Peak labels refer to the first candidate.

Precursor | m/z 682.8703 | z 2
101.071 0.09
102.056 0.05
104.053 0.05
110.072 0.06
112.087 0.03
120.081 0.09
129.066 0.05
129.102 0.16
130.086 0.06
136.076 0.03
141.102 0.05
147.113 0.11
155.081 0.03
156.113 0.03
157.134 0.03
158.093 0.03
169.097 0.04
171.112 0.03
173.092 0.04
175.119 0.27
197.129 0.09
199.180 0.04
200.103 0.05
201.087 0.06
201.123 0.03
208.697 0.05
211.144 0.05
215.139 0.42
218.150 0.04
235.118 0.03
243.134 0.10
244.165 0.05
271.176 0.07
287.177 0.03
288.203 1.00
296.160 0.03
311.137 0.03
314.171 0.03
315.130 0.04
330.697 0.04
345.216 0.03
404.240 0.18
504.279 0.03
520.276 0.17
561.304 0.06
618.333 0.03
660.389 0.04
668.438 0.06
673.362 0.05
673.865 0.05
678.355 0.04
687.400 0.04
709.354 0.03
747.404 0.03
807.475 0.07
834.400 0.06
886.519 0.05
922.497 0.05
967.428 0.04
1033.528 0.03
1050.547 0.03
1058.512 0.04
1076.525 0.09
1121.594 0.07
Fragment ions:
y1 +K: 147.113
y2 +A: 218.150
y6: 687.400
b2 +EA: 201.087
b3 +L: 314.171
b6 +NHL: 678.355
y1-H2O: 129.102
y1-NH3: 130.086
y2-NH3: 201.123
b3-H2O: 296.160
a1: 102.056
a2: 173.092
parent-H2O++: 673.865
imm(Q): 101.071
imm(H): 110.072
Leading candidate: EALNHLIVEQAK (confidence 90%)
Chemical formula: C60H101N17O19; Intensity explained: 18%; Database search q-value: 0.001; Taxon: Felis catus; Precursor neutral mass: 1363.726 Da; Residues whose order the peaks leave open: E1-A2, N4-L6, I7-Q10

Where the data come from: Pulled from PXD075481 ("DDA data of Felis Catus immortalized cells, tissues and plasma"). organism=Felis catus. Tissue homogenized in 8 M urea, reduced (TCEP), alkylated (iodoacetamide), trypsin digested, C18 cleaned; nanoLC DDA on Q Exactive HF, mostly 4 h gradients, three replicate runs per tissue. Sample details: material: brain tissue; health: healthy. Enzyme used for proteolysis: trypsin. The spectra come from Q Exactive HF, and fragmentation was by HCD.